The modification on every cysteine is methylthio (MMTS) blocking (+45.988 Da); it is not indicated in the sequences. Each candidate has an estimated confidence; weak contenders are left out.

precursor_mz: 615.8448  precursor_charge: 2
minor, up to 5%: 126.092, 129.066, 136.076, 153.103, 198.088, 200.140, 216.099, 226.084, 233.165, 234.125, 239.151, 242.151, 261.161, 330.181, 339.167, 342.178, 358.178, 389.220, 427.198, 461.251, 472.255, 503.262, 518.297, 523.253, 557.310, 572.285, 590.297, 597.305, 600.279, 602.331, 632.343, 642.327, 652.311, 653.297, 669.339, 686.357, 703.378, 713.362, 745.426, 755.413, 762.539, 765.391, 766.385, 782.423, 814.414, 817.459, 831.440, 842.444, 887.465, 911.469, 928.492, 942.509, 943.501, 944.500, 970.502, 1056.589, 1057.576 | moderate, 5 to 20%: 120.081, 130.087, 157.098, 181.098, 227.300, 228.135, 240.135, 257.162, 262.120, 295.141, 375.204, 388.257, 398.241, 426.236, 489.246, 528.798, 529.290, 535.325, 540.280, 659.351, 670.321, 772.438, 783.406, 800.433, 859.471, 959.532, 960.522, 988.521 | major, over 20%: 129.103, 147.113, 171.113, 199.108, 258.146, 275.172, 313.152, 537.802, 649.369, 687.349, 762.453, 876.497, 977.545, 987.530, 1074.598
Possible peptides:
#1 GVPTNINFLQK	almost certain
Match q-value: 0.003
Identified fragments:
  147.11 y1 +K
  275.17 y2 +Q
  388.26 y3 +L
  535.33 y4 +F
  649.37 y5 +N
  762.45 y6 +I
  876.50 y7 +N
  977.55 y8 +T
  1074.60 y9 +P
  537.80 y9²⁺
  157.10 b2 +GV
  130.09 y1-NH3
  257.16 y2-H2O
  258.15 y2-NH3
  518.30 y4-NH3
  632.34 y5-NH3
  745.43 y6-NH3
  859.47 y7-NH3
  959.53 y8-H2O
  960.52 y8-NH3
  1056.59 y9-H2O
  1057.58 y9-NH3
  528.80 y9-H2O²⁺
  529.29 y9-NH3²⁺
  129.10 a2
  171.11 internal-PT-CO
  181.10 internal-PT-H2O
  198.09 internal-TN-H2O
  199.11 internal-PT
  200.14 internal-NI-CO
  216.10 internal-TN
  228.14 internal-NI
  233.17 internal-FL-CO
  234.13 internal-NF-CO
  242.15 internal-LQ
  261.16 internal-FL
  262.12 internal-NF
  295.14 internal-PTN-H2O
  313.15 internal-PTN
  342.18 internal-NIN
  375.20 internal-INF
  389.22 internal-FLQ
  426.24 internal-PTNI
  489.25 internal-NINF
  503.26 internal-NFLQ
  540.28 internal-PTNIN
  687.35 internal-PTNINF
  120.08 F immonium

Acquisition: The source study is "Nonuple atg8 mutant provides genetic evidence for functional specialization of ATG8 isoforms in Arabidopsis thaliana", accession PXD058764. The specimen is from Arabidopsis thaliana. Recorded for this sample: strain: Col-0; material: seedlings, 7-day-old; extract: streptavidin pull-down of biotinylated proteins, on-bead trypsin digest. Digestion: trypsin. Data were collected with HCD fragmentation on Orbitrap Exploris 480.